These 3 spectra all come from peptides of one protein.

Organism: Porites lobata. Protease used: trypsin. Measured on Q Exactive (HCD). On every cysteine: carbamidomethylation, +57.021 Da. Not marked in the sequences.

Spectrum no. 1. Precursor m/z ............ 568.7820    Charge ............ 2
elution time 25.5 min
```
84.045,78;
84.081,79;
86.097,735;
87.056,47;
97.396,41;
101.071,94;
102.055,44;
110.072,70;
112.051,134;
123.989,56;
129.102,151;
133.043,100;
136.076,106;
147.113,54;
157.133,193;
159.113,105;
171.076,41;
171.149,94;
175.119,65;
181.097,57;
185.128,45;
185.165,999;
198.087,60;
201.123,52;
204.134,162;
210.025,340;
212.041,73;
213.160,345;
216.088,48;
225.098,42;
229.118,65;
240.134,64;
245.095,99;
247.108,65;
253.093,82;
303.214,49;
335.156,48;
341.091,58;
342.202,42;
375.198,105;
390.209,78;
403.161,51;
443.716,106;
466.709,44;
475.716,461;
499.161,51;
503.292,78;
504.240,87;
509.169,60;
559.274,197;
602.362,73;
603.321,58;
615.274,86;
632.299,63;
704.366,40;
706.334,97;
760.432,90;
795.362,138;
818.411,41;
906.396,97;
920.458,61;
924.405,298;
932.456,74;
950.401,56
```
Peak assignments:
147.113,y1 +K
375.198,y3 +NN
504.240,y4 +E
632.299,y5 +Q
795.362,y6 +Y
924.405,y7 +E
213.160,b2 +LV
342.202,b3 +E
129.102,y1-H2O
615.274,y5-NH3
906.396,y7-H2O
185.165,a2
201.123,int VE-CO
229.118,int VE
84.045,imm(E-H2O)
84.081,imm(K-NH3)
86.097,imm(L/I)
87.056,imm(N)
101.071,imm(Q)
102.055,imm(E)
136.076,imm(Y)
Possible identities:
1. LVEYQENNK, probability 0.99

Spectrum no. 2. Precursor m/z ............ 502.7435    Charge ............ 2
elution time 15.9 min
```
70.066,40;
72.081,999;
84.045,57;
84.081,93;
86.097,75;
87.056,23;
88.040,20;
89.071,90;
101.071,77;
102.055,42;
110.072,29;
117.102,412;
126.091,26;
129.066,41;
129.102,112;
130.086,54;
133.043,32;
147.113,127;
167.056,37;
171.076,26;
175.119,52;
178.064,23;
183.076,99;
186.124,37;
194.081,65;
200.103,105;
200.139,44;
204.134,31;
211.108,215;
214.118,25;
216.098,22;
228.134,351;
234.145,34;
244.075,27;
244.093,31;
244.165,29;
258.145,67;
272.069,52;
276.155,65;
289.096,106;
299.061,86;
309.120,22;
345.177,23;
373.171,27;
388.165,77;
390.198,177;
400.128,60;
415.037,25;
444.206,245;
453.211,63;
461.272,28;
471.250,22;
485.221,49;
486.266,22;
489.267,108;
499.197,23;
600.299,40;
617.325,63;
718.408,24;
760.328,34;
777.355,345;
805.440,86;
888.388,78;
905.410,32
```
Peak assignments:
147.113,y1 +K
276.155,y2 +E
390.198,y3 +N
489.267,y4 +V
617.325,y5 +Q
777.355,y6 +C
905.410,y7 +Q
453.211,y7 2+
228.134,b2 +VQ
388.165,b3 +C
129.102,y1-H2O
130.086,y1-NH3
258.145,y2-H2O
373.171,y3-NH3
600.299,y5-NH3
760.328,y6-NH3
888.388,y7-NH3
444.206,y7-H2O 2+
211.108,b2-NH3
499.197,b4-NH3
200.139,a2
186.124,int VN-CO
214.118,int VN
216.098,int NE-CO
244.093,int NE
289.096,int QC
72.081,imm(V)
84.045,imm(E-H2O)
84.081,imm(K-NH3)
87.056,imm(N)
101.071,imm(Q)
102.055,imm(E)
133.043,imm(C(cam))
Possible identities:
1. VQCQVNEK, probability 0.99

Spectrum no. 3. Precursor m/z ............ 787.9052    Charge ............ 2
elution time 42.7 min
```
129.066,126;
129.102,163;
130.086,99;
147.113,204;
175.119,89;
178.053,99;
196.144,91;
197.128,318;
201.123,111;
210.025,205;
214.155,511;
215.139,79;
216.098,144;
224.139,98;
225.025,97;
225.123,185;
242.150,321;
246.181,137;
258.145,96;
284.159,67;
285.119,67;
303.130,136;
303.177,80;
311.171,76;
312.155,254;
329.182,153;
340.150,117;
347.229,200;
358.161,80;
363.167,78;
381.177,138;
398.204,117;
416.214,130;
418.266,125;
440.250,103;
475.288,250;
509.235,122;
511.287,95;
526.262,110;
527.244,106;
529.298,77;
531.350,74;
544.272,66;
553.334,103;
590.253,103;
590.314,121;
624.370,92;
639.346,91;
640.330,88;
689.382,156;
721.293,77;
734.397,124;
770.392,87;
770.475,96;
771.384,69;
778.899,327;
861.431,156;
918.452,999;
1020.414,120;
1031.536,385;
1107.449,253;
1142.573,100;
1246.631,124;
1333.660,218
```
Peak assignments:
147.113,y1 +K
246.181,y2 +V
475.288,y4 +TQ
590.314,y5 +D
689.382,y6 +V
861.431,y8 +GD
918.452,y9 +G
1031.536,y10 +I
1246.631,y12 +SQ
1333.660,y13 +S
242.150,b2 +QL
329.182,b3 +S
416.214,b4 +S
544.272,b5 +Q
129.102,y1-H2O
130.086,y1-NH3
1142.573,y11-NH3
224.139,b2-H2O
225.123,b2-NH3
311.171,b3-H2O
312.155,b3-NH3
398.204,b4-H2O
526.262,b5-H2O
527.244,b5-NH3
639.346,b6-H2O
640.330,b6-NH3
214.155,a2
778.899,prec-H2O 2+
201.123,int LS
216.098,int SQ
285.119,int SSQ-H2O
303.130,int SSQ
Possible identities:
1. QLSSQIGGDVDTQVK, probability 0.99

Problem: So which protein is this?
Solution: Adenylyl cyclase-associated protein (PLOB_00029836, A0ABN8NUV2).

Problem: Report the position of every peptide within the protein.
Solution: QLSSQIGGDVDTQVK (54-68), LVEYQENNK (318-326), VQCQVNEK (385-392).

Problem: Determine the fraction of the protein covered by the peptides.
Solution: A total of 32 of 464 residues (7%).